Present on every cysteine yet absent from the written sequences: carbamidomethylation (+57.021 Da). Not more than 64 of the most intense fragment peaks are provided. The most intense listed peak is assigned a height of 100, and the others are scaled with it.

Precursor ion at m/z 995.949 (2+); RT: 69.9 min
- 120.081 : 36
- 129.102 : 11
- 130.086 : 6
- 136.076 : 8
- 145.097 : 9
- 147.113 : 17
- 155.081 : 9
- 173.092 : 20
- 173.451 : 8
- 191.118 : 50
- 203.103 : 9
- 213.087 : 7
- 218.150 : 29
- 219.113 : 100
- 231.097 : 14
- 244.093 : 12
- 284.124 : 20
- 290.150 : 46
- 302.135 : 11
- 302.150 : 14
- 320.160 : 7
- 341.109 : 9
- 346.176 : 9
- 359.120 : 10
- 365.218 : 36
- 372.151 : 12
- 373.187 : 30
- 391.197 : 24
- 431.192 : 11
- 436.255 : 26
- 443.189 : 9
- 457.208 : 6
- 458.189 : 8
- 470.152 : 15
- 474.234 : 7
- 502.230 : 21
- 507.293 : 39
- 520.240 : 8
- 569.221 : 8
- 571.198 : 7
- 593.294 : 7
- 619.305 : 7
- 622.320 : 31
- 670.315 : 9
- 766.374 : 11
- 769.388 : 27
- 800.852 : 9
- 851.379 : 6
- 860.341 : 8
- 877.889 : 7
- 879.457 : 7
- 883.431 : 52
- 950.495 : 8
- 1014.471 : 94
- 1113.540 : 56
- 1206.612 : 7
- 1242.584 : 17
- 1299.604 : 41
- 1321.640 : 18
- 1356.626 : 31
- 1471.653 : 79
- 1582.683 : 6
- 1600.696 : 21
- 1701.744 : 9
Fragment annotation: [(147.11, "y1 +K"), (218.15, "y2 +A"), (365.22, "y3 +F"), (436.26, "y4 +A"), (507.29, "y5 +A"), (622.32, "y6 +D"), (769.39, "y7 +F"), (883.43, "y8 +N"), (1014.47, "y9 +M"), (1113.54, "y10 +V"), (1242.58, "y11 +E"), (1299.60, "y12 +G"), (1356.63, "y13 +G"), (1471.65, "y14 +N[+0.9840]"), (1600.70, "y15 +E"), (800.85, "y15++"), (1701.74, "y16 +T"), (851.38, "y16++"), (219.11, "b2 +AF"), (290.15, "b3 +A"), (391.20, "b4 +T"), (520.24, "b5 +E"), (129.10, "y1-H2O"), (130.09, "y1-NH3"), (1582.68, "y15-H2O"), (877.89, "y17-H2O++"), (373.19, "b4-H2O"), (502.23, "b5-H2O"), (860.34, "b9-H2O"), (191.12, "a2"), (145.10, "internal AT-CO"), (155.08, "internal AT-H2O"), (173.09, "internal AT"), (203.10, "internal TE-CO"), (213.09, "internal TE-H2O"), (231.10, "internal TE"), (244.09, "internal GGE"), (284.12, "internal ATE-H2O"), (302.14, "internal ATE"), (302.15, "internal FAT-H2O"), (320.16, "internal FAT"), (359.12, "internal EN[+0.9840]GG"), (120.08, "Imm-F")]
Best candidate: AFATEN[+0.9840]GGEVMNFDAAFAK
ID confidence: very high, 99%
Elemental formula: C88H127N21O30S
Calculated monoisotopic mass: 1989.8778 Da
Explained intensity: 85%

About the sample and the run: The study covers Sulfurospirillum multivorans and Sulfurospirillum cavolei NBRC 109482. Sample conditions: material: cells; extract: crude extract, short SDS gel cleanup. The digesting enzyme was trypsin. Spectra were recorded on Orbitrap Fusion using HCD fragmentation.